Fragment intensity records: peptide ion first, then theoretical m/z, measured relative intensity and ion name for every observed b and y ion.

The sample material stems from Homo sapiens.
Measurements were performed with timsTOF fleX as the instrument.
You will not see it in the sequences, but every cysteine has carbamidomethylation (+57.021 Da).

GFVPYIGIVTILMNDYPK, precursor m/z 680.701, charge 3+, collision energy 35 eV
880.423 = 100 [y7], 993.507 = 49 [y8], 1047.587 = 98 [b10], 1094.555 = 62 [y9], 1160.671 = 60 [b11]

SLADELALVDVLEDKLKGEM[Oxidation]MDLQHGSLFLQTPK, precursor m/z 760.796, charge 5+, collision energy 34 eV
912.504 = 80 [b9], 974.469 = 94 [y17 2+], 990.562 = 55 [y9], 1027.531 = 100 [b10], 1127.621 = 22 [y10]

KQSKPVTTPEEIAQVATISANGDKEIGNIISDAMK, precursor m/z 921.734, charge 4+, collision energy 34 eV
854.467 = 67 [b16 2+], 948.482 = 18 [y9], 967.557 = 15 [b9], 1024.520 = 37 [y20 2+], 1074.054 = 100 [y21 2+], 1173.602 = 84 [y23 2+]

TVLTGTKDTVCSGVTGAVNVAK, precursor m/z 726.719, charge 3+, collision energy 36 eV
874.448 = 9 [b18 2+], 882.451 = 4 [y18 2+], 915.526 = 30 [y10], 917.494 = 15 [b9], 981.004 = 16 [b20 2+], 989.517 = 100 [y20 2+], 1002.558 = 54 [y11], 1016.523 = 11 [b21 2+]
1016.562 = 27 [b10], 1162.589 = 31 [y12], 1176.593 = 27 [b11], 1261.657 = 9 [y13]

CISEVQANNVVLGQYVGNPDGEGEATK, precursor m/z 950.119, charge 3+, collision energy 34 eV
867.421 = 55 [y17 2+], 902.404 = 60 [b8], 903.405 = 42 [y9], 916.955 = 17 [y18 2+], 973.976 = 72 [y19 2+], 1016.447 = 26 [b9], 1017.448 = 100 [y10], 1030.998 = 68 [y20 2+]
1066.516 = 90 [y21 2+], 1074.470 = 57 [y11], 1115.515 = 28 [b10], 1130.546 = 52 [y22 2+], 1173.538 = 35 [y12]

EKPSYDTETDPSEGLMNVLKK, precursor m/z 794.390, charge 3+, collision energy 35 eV
608.342 = 83 [y11 2+], 716.379 = 63 [y13 2+], 888.938 = 100 [y16 2+], 890.883 = 47 [b16 2+], 902.549 = 47 [y8], 947.904 = 11 [b17 2+], 950.410 = 45 [b8], 970.469 = 70 [y17 2+]
997.438 = 46 [b18 2+], 1013.986 = 11 [y18 2+], 1031.592 = 66 [y9], 1051.458 = 29 [b9], 1062.512 = 68 [y19 2+], 1118.028 = 41 [b20 2+], 1126.559 = 45 [y20 2+], 1166.485 = 52 [b10]
1215.677 = 10 [y11], 1263.538 = 44 [b11]

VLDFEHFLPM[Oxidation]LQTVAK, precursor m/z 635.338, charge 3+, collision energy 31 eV
715.379 = 100 [y12 2+], 743.874 = 51 [b12 2+], 846.427 = 34 [y14 2+], 888.425 = 54 [b7], 902.969 = 67 [y15 2+], 903.497 = 48 [y8], 1001.509 = 32 [b8], 1016.581 = 40 [y9]

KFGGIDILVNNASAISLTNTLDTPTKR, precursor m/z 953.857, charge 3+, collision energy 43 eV
844.493 = 49 [b8], 908.004 = 62 [b18 2+], 931.521 = 41 [y8], 943.561 = 100 [b9], 959.005 = 54 [y18 2+], 1015.549 = 42 [b20 2+], 1045.564 = 66 [y9], 1129.605 = 72 [b22 2+]
1171.647 = 34 [b11]

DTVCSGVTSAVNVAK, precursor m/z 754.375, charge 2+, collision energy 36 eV
563.213 = 2 [b5], 719.303 = 12 [b7], 888.515 = 11 [y9], 945.536 = 31 [y10], 978.420 = 5 [b10], 1032.568 = 100 [y11], 1077.488 = 5 [b11], 1192.599 = 6 [y12]
1291.667 = 11 [y13]